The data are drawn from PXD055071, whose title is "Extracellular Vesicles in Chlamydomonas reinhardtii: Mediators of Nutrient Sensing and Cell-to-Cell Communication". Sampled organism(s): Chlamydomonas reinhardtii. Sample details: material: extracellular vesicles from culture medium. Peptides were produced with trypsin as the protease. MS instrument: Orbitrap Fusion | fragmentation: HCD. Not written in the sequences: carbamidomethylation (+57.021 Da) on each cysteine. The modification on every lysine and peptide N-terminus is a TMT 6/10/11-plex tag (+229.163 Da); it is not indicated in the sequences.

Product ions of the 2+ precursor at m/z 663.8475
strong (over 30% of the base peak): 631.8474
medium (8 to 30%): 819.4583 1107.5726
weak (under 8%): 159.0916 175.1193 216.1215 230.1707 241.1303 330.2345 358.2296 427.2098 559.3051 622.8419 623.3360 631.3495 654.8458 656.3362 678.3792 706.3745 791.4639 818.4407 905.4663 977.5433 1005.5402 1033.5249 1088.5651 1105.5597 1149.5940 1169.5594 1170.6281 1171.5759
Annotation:
y1 175.12
b1 358.23
b3 559.31
b4 706.37
b5 819.46
b6 1005.54
y7-CH4SO 905.47
a1 330.23
a4 678.38
a5 791.46
a6 977.54
precursor-CH4SO²⁺ 631.85
precursor-H2O²⁺ 654.85
imm. W 159.09
cleaved tag 230.17
Ranked matches: {"QSNFLWM[Oxidation]R": "near certain"}
Mods: oxidation on M7; Chemical formula: C57[13C]4H92N15[15N]O15S; Monoisotopic mass: 1325.6753 Da; Matched intensity: 78%; Backbone bonds with an ion: 6 of 7; Source protein: Ion transport domain-containing protein (CHLRE_10g434600v5, A0A2K3DA34); Position in protein: 1043-1050; Precursor neutral mass: 1325.680 Da; Residues whose order the peaks leave open: S2-N3